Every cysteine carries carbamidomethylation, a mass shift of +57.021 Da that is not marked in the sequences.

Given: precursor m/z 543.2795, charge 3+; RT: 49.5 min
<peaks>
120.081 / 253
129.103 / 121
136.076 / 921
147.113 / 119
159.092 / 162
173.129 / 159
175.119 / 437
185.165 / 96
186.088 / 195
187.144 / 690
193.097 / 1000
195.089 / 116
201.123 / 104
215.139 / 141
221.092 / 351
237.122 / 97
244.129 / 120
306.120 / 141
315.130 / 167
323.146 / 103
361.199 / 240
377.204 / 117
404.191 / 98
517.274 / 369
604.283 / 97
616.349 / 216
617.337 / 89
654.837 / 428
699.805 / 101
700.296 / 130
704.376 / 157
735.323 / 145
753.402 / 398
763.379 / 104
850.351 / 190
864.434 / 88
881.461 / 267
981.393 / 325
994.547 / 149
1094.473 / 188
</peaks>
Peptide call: GYVGQELQHVLNDR (secure)
Molecular formula: C70H110N22O23; Error: +3.2 ppm; Intensity explained: 57%; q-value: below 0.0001
Fragment assignments:
<peaks>
120.081 / 253 (n/a)
129.103 / 121 (n/a)
136.076 / 921 (Imm-Y)
147.113 / 119 (n/a)
159.092 / 162 (n/a)
173.129 / 159 (n/a)
175.119 / 437 (y1)
185.165 / 96 (n/a)
186.088 / 195 (GQ internal)
187.144 / 690 (n/a)
193.097 / 1000 (a2)
195.089 / 116 (n/a)
201.123 / 104 (n/a)
215.139 / 141 (n/a)
221.092 / 351 (b2)
237.122 / 97 (n/a)
244.129 / 120 (n/a)
306.120 / 141 (n/a)
315.130 / 167 (GQE internal)
323.146 / 103 (n/a)
361.199 / 240 (n/a)
377.204 / 117 (y6++)
404.191 / 98 (y3)
517.274 / 369 (y4)
604.283 / 97 (n/a)
616.349 / 216 (y5)
617.337 / 89 (n/a)
654.837 / 428 (y11++)
699.805 / 101 (n/a)
700.296 / 130 (n/a)
704.376 / 157 (y12++)
735.323 / 145 (n/a)
753.402 / 398 (y6)
763.379 / 104 (n/a)
850.351 / 190 (n/a)
864.434 / 88 (y7-NH3)
881.461 / 267 (y7)
981.393 / 325 (n/a)
994.547 / 149 (y8)
1094.473 / 188 (n/a)
</peaks>

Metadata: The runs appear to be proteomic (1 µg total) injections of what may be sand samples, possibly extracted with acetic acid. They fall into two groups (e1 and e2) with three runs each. Proteolysis was carried out with trypsin. Method used for fragmentation: HCD.